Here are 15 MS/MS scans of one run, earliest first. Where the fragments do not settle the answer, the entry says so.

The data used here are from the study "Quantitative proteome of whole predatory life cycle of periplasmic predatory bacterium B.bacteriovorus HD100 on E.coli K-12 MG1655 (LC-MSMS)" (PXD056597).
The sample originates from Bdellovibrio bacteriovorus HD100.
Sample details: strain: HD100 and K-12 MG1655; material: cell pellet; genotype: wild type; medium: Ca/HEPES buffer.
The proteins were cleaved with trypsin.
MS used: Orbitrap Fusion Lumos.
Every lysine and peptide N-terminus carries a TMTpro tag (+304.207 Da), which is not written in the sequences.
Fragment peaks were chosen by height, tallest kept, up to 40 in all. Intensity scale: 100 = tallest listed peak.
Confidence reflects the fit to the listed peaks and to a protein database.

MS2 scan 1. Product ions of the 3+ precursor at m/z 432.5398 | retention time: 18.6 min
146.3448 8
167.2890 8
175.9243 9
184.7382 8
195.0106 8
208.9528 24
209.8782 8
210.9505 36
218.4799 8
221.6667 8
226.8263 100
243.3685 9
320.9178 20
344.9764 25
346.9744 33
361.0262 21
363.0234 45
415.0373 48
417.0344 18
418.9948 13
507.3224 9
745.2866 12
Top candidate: not identified
Observed mass: 1294.598 Da

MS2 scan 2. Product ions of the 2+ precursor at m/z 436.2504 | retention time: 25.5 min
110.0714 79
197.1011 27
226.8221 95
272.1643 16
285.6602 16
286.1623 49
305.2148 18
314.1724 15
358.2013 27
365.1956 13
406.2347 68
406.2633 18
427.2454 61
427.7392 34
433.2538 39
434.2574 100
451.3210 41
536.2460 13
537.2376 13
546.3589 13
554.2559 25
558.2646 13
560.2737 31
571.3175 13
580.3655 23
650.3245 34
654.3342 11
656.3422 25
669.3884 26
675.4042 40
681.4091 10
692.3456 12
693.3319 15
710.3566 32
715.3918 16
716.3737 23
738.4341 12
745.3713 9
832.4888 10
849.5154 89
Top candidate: unassigned
Observed mass: 870.486 Da

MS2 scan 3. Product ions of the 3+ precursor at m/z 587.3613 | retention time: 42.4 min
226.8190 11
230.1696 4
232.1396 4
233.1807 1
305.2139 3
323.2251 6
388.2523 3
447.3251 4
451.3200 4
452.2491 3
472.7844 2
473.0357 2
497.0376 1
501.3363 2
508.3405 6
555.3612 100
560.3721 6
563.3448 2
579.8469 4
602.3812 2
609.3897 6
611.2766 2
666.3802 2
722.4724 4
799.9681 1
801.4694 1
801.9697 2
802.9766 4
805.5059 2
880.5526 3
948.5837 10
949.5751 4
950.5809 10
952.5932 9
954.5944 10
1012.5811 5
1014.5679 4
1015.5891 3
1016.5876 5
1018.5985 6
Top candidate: unassigned
Observed mass: 1759.062 Da

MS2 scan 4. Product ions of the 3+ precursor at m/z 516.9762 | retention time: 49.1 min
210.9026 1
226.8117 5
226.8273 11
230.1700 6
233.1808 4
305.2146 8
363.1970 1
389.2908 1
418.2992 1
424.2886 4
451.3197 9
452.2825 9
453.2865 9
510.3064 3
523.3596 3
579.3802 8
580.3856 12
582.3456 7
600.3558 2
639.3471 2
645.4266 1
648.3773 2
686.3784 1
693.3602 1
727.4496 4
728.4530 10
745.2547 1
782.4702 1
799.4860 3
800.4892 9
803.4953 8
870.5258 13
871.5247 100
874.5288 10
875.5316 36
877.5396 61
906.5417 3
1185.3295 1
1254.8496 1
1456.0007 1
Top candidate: unknown
Observed mass: 1547.907 Da

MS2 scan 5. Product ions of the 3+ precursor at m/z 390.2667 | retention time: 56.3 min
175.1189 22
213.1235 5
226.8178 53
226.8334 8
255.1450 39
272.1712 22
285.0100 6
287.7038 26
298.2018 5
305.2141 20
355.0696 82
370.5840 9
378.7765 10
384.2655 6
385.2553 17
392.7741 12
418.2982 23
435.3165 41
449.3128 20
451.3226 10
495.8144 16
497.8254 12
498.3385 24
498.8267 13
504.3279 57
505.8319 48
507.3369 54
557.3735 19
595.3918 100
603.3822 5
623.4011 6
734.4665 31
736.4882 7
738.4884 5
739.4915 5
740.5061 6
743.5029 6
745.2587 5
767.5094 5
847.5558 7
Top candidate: IRPLLPR
Match confidence: strong
Intensity explained: 45%
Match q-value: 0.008
Observed mass: 1167.778 Da
Marked peaks: y1 at 175.1189, y2-NH3 at 255.1450, y2 at 272.1712, b2^2 at 287.7038, y5^2 at 298.2018, tag ion at 305.2141, precursor-H2O^3 at 384.2655, y3 at 385.2553, b4^2 at 392.7741, b1 at 418.2982, b5^2 at 449.3128, y4 at 498.3385, b2-NH3 at 557.3735, y5 at 595.3918, y6-NH3 at 734.4665, b4-NH3 at 767.5094

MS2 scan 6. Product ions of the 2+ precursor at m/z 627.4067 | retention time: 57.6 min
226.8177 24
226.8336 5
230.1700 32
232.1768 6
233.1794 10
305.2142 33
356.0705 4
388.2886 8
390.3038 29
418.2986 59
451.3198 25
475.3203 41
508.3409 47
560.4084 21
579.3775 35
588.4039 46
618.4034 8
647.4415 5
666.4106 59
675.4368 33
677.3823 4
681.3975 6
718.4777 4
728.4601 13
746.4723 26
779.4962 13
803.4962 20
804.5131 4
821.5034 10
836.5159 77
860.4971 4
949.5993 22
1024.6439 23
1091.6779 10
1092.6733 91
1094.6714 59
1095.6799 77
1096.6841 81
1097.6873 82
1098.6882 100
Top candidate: LGLSAGK
Match confidence: strong
Intensity explained: 47%
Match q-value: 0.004
Observed mass: 1252.799 Da
Marked peaks: tag ion at 305.2142, a1 at 390.3038, b1 at 418.2986, y1 at 451.3198, b2 at 475.3203, y2 at 508.3409, a3 at 560.4084, y3 at 579.3775, b3 at 588.4039, precursor-H2O^2 at 618.4034, a4 at 647.4415, y4 at 666.4106, b4 at 675.4368, a5 at 718.4777, b5-H2O at 728.4601, b5 at 746.4723, y5 at 779.4962, b6 at 803.4962, y6 at 836.5159

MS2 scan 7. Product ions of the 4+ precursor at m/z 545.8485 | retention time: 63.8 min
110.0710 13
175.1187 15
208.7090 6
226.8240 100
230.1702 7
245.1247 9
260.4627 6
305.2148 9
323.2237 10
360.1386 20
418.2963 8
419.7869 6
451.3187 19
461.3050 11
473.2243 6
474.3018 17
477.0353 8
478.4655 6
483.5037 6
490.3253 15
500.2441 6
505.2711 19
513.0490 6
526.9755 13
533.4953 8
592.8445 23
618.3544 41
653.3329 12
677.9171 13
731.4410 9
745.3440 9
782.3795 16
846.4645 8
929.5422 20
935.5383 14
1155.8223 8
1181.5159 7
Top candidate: not identified
Observed mass: 2179.365 Da

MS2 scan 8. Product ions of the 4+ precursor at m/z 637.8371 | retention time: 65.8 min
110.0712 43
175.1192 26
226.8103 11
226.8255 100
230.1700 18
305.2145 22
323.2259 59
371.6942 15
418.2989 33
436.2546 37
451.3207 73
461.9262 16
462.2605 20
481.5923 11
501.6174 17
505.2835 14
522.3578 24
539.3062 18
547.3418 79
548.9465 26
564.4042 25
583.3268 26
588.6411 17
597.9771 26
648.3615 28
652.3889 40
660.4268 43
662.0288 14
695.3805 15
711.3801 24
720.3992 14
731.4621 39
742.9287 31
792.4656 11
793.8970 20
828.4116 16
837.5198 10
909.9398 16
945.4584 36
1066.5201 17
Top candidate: unknown
Observed mass: 2547.319 Da

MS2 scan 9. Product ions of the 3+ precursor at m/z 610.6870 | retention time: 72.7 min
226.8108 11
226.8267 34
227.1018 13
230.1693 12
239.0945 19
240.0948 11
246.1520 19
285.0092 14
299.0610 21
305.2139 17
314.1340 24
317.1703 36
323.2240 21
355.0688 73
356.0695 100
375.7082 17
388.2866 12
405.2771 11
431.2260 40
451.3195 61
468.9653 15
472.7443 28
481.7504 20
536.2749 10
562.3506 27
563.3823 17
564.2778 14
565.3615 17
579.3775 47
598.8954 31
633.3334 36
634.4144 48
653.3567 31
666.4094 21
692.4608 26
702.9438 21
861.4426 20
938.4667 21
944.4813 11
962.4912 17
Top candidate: YQGPMGIITNK
Match confidence: moderate
Observed mass: 1829.039 Da
Marked peaks: tag ion at 305.2139, y1 at 451.3195, y2 at 565.3615, b3 at 653.3567, y3 at 666.4094, b6 at 938.4667

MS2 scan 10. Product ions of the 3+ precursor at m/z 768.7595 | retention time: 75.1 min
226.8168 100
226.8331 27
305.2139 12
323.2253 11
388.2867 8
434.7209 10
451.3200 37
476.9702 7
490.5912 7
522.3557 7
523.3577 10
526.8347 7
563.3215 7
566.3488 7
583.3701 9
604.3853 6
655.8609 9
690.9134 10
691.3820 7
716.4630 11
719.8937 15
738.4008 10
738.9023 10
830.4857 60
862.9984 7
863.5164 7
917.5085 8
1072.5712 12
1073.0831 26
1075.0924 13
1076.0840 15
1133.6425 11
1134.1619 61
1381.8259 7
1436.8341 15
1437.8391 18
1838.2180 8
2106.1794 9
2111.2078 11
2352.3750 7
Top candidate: not identified
Observed mass: 2303.257 Da

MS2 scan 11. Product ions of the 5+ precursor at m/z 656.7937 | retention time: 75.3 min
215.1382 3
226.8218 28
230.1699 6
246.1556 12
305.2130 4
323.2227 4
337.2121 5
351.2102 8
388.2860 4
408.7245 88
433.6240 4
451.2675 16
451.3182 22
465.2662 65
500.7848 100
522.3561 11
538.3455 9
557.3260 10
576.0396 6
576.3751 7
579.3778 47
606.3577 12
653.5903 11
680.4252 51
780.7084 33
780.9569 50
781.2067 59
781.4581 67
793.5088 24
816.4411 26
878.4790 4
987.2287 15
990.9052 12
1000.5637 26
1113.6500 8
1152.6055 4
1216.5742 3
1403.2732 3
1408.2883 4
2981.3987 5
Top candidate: unknown
Observed mass: 3278.932 Da

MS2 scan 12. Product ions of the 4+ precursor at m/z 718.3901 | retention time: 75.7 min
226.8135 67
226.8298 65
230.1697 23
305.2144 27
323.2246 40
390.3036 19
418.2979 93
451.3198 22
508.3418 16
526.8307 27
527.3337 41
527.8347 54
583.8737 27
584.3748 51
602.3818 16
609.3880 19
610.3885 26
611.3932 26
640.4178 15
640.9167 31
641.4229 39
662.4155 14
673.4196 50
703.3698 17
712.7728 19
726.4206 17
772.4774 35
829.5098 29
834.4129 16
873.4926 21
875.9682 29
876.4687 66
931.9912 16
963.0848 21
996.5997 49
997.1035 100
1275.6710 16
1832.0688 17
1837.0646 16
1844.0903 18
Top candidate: none found
Observed mass: 2869.531 Da

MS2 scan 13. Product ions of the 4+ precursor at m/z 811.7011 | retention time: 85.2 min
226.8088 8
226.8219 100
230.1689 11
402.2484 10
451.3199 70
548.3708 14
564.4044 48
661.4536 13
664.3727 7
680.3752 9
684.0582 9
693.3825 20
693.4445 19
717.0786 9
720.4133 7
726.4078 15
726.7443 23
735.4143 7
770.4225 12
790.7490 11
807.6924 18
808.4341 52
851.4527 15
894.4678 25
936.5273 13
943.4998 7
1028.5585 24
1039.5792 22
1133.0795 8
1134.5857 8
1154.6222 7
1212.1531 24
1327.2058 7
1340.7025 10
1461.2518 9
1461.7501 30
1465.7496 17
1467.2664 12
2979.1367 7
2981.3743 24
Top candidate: KETEFSRPLFFSVMDQELK
Match confidence: strong
Intensity explained: 46%
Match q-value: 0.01
Observed mass: 3242.775 Da
Marked peaks: y4-H2O^2 at 402.2484, y1 at 451.3199, y2 at 564.4044, b11^3 at 664.3727, b12^3 at 693.3825, y3 at 693.4445, b13^3 at 726.4078, b13^3 M+1 at 726.7443, b7-NH3^2 at 735.4143, b15^3 at 808.4341, y5 at 936.5273, b12^2 at 1039.5792, b14^2 at 1154.6222, b15^2 at 1212.1531, b17^2 at 1340.7025

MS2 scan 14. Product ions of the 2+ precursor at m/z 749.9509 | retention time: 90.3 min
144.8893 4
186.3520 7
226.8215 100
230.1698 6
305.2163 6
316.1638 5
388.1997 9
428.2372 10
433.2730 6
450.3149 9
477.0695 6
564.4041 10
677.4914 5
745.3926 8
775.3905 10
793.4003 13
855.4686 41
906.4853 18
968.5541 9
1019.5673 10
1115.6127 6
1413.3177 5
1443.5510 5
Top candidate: no confident match
Observed mass: 1497.887 Da

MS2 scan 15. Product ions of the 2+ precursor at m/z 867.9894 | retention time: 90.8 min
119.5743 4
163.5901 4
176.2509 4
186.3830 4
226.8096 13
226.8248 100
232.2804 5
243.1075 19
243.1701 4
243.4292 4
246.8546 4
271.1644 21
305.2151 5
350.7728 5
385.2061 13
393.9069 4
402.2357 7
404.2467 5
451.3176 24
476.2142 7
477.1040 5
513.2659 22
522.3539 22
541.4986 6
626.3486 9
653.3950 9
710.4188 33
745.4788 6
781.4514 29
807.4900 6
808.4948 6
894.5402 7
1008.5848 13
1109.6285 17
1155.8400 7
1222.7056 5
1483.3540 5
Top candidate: not identified
Observed mass: 1733.964 Da